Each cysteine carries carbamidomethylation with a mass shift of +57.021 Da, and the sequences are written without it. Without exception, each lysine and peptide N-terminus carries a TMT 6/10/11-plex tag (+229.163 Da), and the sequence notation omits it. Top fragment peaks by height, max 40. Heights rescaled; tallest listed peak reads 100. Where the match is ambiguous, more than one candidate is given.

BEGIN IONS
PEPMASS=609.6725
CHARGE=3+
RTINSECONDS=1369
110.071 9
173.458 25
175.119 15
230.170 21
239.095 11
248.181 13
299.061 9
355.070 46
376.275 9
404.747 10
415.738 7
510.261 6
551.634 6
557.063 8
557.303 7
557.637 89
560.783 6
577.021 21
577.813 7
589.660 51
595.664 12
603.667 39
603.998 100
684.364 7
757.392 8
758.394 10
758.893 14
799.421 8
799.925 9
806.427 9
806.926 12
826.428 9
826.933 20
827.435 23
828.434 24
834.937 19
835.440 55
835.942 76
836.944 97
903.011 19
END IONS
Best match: unidentified

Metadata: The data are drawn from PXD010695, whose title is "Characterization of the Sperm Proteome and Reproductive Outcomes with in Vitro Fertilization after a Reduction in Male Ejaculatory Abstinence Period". Derived from Homo sapiens. Experimental condition: material: sperm from semen; clinical group: normal. Protein cleavage by trypsin. Instrument and fragmentation method: Orbitrap Fusion, HCD.